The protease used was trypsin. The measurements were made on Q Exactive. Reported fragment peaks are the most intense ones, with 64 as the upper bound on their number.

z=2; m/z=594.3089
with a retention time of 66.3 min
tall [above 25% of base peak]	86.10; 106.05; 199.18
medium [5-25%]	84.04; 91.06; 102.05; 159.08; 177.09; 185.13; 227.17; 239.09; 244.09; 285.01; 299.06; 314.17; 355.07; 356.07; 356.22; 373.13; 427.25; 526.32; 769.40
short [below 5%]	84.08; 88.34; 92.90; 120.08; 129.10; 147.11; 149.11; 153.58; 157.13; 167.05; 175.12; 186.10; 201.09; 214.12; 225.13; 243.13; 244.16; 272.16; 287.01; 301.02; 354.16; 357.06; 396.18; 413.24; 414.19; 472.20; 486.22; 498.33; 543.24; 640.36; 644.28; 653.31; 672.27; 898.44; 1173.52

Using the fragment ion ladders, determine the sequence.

Neutral mass 1186.603 Da (precursor m/z 594.3089, 2+).

Beginning at a proton (1.007), read the b ions from the N-terminus:
b2 227.17: +226.16 = a gap consistent with L/I + L/I
b3 356.22: +129.05 = E
b4 427.25: +71.03 = A
b5 526.32: +99.07 = V
b6 640.36: +114.04 = N
b7 769.40: +129.04 = E
b8 898.44: +129.04 = E
MH+ minus water minus the last b ion: 271.16 = residues not identified by this step

What the steps support is [226.16 Da]EAVNEE[271.16 Da]; they leave the rest open.

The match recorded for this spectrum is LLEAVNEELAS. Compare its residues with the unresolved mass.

LL accounts for the 226.16 gap (calc. 226.168).
LAS accounts for the 271.16 gap (calc. 271.153).
Its calculated mass is 1186.608 Da, and the precursor gives 1186.603.

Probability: 0.99
Ion assignments:
  84.04 imm E-H2O
  86.10 imm L/I
  102.05 imm E
  106.05 y1
  157.13 int LA-CO
  159.08 y2-H2O
  177.09 y2
  185.13 int LA
  199.18 a2
  201.09 int EA
  214.12 int VN
  227.17 b2
  243.13 int LE
  244.09 int NE
  272.16 y3-H2O
  314.17 int LEA
  356.22 b3
  373.13 int NEE
  413.24 int LEAV
  427.25 b4
  472.20 int VNEE
  486.22 int NEEL
  498.33 a5
  526.32 b5
  640.36 b6
  644.28 y6-H2O
  769.40 b7
  898.44 b8